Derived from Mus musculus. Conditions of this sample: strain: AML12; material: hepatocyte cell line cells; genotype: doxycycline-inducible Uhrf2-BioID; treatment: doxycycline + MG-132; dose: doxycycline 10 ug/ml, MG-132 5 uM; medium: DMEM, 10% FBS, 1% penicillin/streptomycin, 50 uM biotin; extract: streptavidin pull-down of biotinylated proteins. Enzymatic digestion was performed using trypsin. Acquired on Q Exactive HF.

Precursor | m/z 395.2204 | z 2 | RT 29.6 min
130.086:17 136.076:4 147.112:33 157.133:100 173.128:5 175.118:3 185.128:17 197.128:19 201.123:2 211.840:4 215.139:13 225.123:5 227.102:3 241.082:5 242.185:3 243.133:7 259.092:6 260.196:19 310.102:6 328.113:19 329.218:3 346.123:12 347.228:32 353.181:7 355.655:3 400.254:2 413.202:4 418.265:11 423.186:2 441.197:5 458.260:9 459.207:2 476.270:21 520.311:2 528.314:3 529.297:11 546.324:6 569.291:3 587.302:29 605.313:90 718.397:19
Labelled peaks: y1 +K = 147.11; y2 +L = 260.20; y3 +S = 347.23; y4 +E = 476.27; y5 +E = 605.31; y6 +L = 718.40; b2 +AL = 185.13; y1-NH3 = 130.09; y2-H2O = 242.19; y3-H2O = 329.22; y4-H2O = 458.26; y5-H2O = 587.30; a2 = 157.13; internal-SL-CO = 173.13; internal-SL = 201.12; internal-LE-CO = 215.14; internal-LE-H2O = 225.12; internal-EE-H2O = 241.08; internal-LE = 243.13; internal-EE = 259.09; internal-EES-H2O = 328.11; internal-EES = 346.12; internal-LEES = 459.21
What it could be:
* ALEESLK, probability 99%
Modified residues: none | Elemental formula: C34H60N8O13 | Precursor mass error: -2.2 ppm | Precursor neutral mass: 788.426 Da | Residues the ladder does not order: none